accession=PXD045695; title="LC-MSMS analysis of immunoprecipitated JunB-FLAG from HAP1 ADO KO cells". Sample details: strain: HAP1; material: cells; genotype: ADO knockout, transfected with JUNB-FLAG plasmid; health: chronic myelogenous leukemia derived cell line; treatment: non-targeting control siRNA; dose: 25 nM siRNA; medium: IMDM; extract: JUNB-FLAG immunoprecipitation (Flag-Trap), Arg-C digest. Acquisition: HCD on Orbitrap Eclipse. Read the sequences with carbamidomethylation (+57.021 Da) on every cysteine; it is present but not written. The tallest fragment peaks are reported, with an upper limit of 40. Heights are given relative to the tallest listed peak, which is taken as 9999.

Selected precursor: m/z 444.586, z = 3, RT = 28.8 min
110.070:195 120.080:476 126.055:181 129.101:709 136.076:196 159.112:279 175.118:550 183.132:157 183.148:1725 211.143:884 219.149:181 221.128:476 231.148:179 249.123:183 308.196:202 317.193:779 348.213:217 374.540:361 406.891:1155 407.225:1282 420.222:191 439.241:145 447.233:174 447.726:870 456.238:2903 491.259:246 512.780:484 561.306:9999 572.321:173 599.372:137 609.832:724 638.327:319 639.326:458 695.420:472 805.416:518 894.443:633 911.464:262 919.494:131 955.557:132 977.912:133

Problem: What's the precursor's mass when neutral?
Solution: From (m/z − 1.00728) × 3 we get 1330.736 Da.

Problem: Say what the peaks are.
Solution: 561.306 = y10++, 456.238 = y8++, 183.148 = a2, 407.225 = y11+++ isotope, 406.891 = y11+++, 211.143 = b2, 447.726 = y8-NH3++, 317.193 = y3, 609.832 = y11++, 894.443 = y8-NH3, 175.118 = y1, 512.780 = y9++, 374.540 = y10+++, 911.464 = y8, 308.196 = b3, 447.233 = y8-H2O++

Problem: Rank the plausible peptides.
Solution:
1. LPPLPPREDAAR: 0.99